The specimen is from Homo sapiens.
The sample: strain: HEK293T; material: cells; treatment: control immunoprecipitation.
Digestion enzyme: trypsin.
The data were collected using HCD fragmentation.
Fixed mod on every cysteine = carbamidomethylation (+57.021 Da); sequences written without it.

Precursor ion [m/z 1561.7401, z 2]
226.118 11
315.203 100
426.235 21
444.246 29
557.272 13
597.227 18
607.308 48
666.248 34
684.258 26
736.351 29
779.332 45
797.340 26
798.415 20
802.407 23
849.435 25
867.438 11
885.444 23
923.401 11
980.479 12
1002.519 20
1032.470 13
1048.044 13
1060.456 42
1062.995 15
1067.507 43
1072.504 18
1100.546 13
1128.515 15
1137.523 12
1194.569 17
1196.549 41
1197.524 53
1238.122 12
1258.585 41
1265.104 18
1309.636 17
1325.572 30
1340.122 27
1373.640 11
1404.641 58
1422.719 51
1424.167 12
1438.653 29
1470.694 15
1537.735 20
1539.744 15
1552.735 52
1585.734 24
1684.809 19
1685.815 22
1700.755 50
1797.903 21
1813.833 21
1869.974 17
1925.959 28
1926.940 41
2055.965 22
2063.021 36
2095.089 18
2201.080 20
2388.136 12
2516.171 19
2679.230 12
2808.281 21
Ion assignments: y3 +PAK 315.203; y4 +E 444.246; y5 +Y 607.308; y6 +E 736.351; y7 +L 849.435; y8 +M 980.479; y9 +S 1067.507; y10 +E 1196.549; y11 +I 1309.636; y12 +L 1422.719; y13 +D 1537.735; y14 +F 1684.809; y15 +L 1797.903; y16 +Q 1925.959; y17 +H 2063.021; y18^2 +H 1100.546; y21^2 +AEE 1265.104; b8 923.401; b9 +H 1060.456; b10 +H 1197.524; b11 +Q 1325.572; b12 +L 1438.653; b13 +F 1585.734; b14 +D 1700.755; b15 +L 1813.833; b16 +I 1926.940; b17 +E 2055.965; b19^2 +SM 1137.523; b21 +LE 2516.171; b21^2 1258.585; b22 +Y 2679.230; b22^2 1340.122; b23 +E 2808.281; b23^2 1404.641; y4-18 426.235; b18-18^2 1062.995; b19-18^2 1128.515; a9 1032.470; prec-18^2 1552.735; y14 iso1 1685.815
Suggested sequence: YLTSEAEEHHQLFDLIESMLEYEPAK (0.99)
Modified residues: none | Elemental formula: C140H208N32O47S | Calculated mass: 3121.4590 Da | Precursor error: +2.1 ppm | Species: Homo sapiens | Observed mass: 3121.466 Da | Order not fixed by the main ion series: Y1-E5, A6-E8, P24-K26